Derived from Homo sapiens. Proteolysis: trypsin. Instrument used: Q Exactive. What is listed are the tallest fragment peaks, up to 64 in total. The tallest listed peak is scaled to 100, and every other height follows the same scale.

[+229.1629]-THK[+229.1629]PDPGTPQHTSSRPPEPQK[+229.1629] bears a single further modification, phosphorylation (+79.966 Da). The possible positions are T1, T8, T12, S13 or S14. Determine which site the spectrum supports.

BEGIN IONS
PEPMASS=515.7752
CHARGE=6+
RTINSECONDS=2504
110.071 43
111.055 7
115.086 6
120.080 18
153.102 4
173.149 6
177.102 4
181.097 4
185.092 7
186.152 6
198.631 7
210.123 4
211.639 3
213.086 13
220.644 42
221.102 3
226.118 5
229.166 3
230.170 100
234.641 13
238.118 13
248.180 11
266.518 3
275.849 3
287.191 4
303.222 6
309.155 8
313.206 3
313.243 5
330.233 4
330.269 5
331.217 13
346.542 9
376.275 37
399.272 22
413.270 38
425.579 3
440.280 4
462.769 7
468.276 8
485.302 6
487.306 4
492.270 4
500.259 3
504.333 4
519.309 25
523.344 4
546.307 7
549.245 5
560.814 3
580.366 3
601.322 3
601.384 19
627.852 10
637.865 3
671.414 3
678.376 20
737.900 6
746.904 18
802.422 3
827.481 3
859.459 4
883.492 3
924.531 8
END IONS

For y10^2 at 678.376, y11^2 at 746.904 and y13^2 at 859.459, T8 gives a match and placement on T12 gives none. On the basis of y9^2 at 627.852, y10^2 at 678.376 and y11^2 at 746.904, the site that fits is T8, not S13. The evidence from y9^2 at 627.852, y10^2 at 678.376 and y11^2 at 746.904 fits T8 and not S14. The modified residue is T8: [+229.1629]-THK[+229.1629]PDPGT[+79.9663]PQHTSSRPPEPQK[+229.1629].

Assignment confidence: 99%
Assignments: 376.275 = y1 | 504.333 = y2 | 601.384 = y3 | 827.481 = y5 | 924.531 = y6 | 462.769 = y6^2 | 627.852 = y9^2 | 678.376 = y10^2 | 746.904 = y11^2 | 859.459 = y13^2 | 331.217 = b1 | 468.276 = b2 | 234.641 = b2^2 | 413.270 = b3^2 | 275.849 = b3^3 | 519.309 = b5^2 | 346.542 = b5^3 | 487.306 = y2-NH3 | 737.900 = y11-H2O^2 | 802.422 = y12-NH3^2 | 637.865 = b8-H3PO4^2 | 303.222 = a1 | 440.280 = a2 | 185.092 = int. PD-CO | 213.086 = int. PD | 226.118 = int. PQ | 110.071 = immonium H | 230.170 = whole tag